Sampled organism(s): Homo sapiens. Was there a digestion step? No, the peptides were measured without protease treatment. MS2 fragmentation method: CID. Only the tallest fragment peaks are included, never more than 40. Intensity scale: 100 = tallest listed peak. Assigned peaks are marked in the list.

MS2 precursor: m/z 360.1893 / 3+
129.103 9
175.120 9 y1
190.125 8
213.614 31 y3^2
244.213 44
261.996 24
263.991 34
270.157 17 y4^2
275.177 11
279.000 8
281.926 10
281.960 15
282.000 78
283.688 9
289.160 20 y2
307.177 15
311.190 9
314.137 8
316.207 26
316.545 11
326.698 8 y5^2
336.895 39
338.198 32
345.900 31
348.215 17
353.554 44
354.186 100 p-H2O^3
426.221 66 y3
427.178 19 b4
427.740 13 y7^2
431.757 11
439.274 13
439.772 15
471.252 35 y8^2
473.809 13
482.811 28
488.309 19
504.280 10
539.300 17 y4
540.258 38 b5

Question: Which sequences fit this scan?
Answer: HSMALIHNR
Estimated probability: 99%